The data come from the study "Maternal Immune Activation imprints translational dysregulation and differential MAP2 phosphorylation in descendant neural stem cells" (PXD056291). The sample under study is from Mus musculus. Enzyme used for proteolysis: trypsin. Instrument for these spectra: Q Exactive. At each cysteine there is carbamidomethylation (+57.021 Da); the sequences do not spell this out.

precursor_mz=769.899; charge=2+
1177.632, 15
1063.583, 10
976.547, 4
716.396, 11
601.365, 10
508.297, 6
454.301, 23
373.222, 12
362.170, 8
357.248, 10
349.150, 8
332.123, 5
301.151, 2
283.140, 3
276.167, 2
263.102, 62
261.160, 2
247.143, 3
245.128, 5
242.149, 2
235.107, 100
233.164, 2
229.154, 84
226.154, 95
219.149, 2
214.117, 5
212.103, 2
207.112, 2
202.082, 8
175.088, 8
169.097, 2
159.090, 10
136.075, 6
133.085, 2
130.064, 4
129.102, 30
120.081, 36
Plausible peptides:
#1 DFVNSFIDFPKPL: 0.99
Modifications: none; Chemical formula: C75H107N15O20; Explained intensity: 87%; Protein match: Enoyl-CoA delta isomerase 2 (Eci2, Q9WUR2); Taxon: Mus musculus; Observed mass: 1537.783 Da; Peptide ends: one end was not made by the enzyme; Order not shown by the fragments: D1-F2, F6-I7, P12-L13
Peak assignments:
1177.632, 15 y10
1063.583, 10 y9
976.547, 4 y8
716.396, 11 y6
601.365, 10 y5
508.297, 6 ?
454.301, 23 y4
373.222, 12 internal FPK
362.170, 8 b3
357.248, 10 y3
349.150, 8 internal NSF
332.123, 5 ?
301.151, 2 internal VNS
283.140, 3 internal VNS-H2O
276.167, 2 ?
263.102, 62 b2
261.160, 2 internal FI
247.143, 3 internal FV
245.128, 5 internal FP
242.149, 2 ?
235.107, 100 a2
233.164, 2 internal FI-CO
229.154, 84 y2
226.154, 95 internal PK
219.149, 2 internal FV-CO
214.117, 5 internal VN
212.103, 2 ?
207.112, 2 ?
202.082, 8 internal NS
175.088, 8 ?
169.097, 2 ?
159.090, 10 ?
136.075, 6 ?
133.085, 2 ?
130.064, 4 ?
129.102, 30 ?
120.081, 36 Imm-F